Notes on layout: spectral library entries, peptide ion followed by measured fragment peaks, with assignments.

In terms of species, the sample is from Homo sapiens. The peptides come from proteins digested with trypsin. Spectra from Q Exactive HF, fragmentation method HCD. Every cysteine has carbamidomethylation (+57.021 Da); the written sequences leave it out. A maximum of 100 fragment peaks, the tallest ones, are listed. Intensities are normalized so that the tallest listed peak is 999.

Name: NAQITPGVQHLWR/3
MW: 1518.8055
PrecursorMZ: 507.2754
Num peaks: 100
120.081 191
123.988 40
125.071 44
129.066 40
129.102 91
130.050 41
130.065 83
130.086 46
136.075 44
141.066 130
147.113 66
149.045 50
153.066 60
155.082 71
158.092 328 a2
160.043 71
167.055 60
175.119 477 y1
178.053 820
185.038 162
185.092 42
185.165 47
186.087 109 b2
192.015 57
192.999 53
196.144 56
197.129 86
200.103 57
205.955 49
210.025 999
213.033 116
213.087 78
214.155 87
221.961 56
242.149 42
253.015 45
254.112 79
254.126 124
254.150 45
255.108 61
262.056 59
272.135 329
280.093 51
282.108 74
289.162 328
296.070 103
297.119 71 b3-NH3
301.058 55
303.067 470
303.626 47
304.042 63
305.045 65
312.631 115
314.080 189
314.146 123 b3
315.084 221
321.636 66
326.171 40
331.519 48
361.199 105 y2
371.203 69
379.107 58
388.230 517
397.117 354
402.982 96
418.994 97
420.993 288
425.112 356
426.723 57
429.154 87
434.153 121
435.728 53
438.159 200
444.159 168
447.164 125
448.250 110 y7++
453.164 207
462.169 169
474.283 81 y3
477.728 44
494.134 195
496.775 594 y8++
498.224 134
498.668 41
501.314 369
512.145 199
547.300 117 y9++
570.334 59
588.346 711
597.371 110
604.182 99
611.342 130 y4
699.376 101
700.380 102
708.380 42
711.415 363
739.400 164 y5
895.490 129 y7
992.542 275 y8
1093.591 69 y9
Match probability: 0.99

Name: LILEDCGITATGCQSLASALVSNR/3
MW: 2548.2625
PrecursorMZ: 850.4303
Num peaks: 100
133.043 81 imm. C(cam)
159.076 24 internal TG
173.128 35 internal SL-CO
175.119 94 y1
178.064 28
185.128 26 internal LA
198.087 71 internal QS-H2O
199.180 302 a2
201.123 38 internal SL
212.103 38
215.139 30 internal IT
216.098 33 internal QS
218.059 85 internal CG
227.175 375 b2
243.134 71 internal LE
255.109 28
256.129 26
272.135 40 y2-NH3
272.161 37 internal GIT
289.096 84 internal CQ
289.162 116 y2
304.020 36
311.171 28
319.107 50 internal TGC
331.143 52 internal CGI
333.086 26 internal DCG
340.259 93 b3
343.198 27 internal GITA
346.118 55 internal GCQ
356.218 30 internal ILE
358.117 33 internal CQS-H2O
358.160 73 internal LED
359.167 76 y3-NH3
376.129 24 internal CQS
376.193 496 y3
415.138 54
433.150 39 internal GCQS
446.171 33 internal DCGI
447.165 54 internal TGCQ
469.301 60 b4
475.262 405 y4
499.254 46
516.186 36
518.202 38
529.205 37
534.197 42
534.773 38
547.216 32
564.312 32 y11-H2O++
575.213 61
584.328 49 b5
588.346 412 y5
613.807 28
619.246 45
631.274 24
658.250 28
659.383 346 y6
660.306 39
662.289 25
670.283 28
688.295 135
706.282 70
729.391 27 y7-NH3
744.359 37 b6
746.415 846 y7
771.337 38
773.382 25 a7
779.367 32
783.369 36 b7-H2O
789.350 39
792.363 31
799.443 50 y8-H2O
800.430 26 y8-NH3
801.374 190 b7
810.372 57
817.452 999 y8
858.383 24
876.383 24
878.434 55
884.419 29
886.472 52 a8
896.454 39 b8-H2O
902.430 32
914.464 182 b8
930.536 303 y9
955.455 33
973.461 29
997.499 59 b9-H2O
999.553 29 y10-H2O
1015.513 74 b9
1017.568 375 y10
1068.540 50 b10-H2O
1086.547 75 b10
1128.608 49 y11-NH3
1145.626 120 y11
1169.588 27 b11-H2O
1187.596 53 b11
1305.662 32 y12
1362.684 66 y13
1463.725 33 y14
Match probability: 0.99